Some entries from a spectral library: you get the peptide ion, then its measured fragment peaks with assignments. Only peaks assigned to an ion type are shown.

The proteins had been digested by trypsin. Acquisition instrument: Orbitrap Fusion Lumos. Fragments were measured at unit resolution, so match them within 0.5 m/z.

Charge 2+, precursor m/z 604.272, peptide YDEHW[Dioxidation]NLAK
110.18	27	H immonium
129.15	83	y1-H2O
147.16	100	y1
218.21	55	y2
251.21	32	a2
279.13	53	b2
313.21	15	y3-H2O
331.35	16	y3
400.67	52	y6²⁺
445.31	17	y4
465.35	42	y7²⁺
522.80	81	y8²⁺
545.32	21	b4
595.40	59	prec-H2O²⁺
663.35	44	y5
763.32	15	b5
800.43	48	y6
801.49	14	y6+i
877.34	36	b6
929.46	28	y7
990.38	34	b7
1044.46	26	y8
1061.53	25	b8
ID confidence: very likely, 90%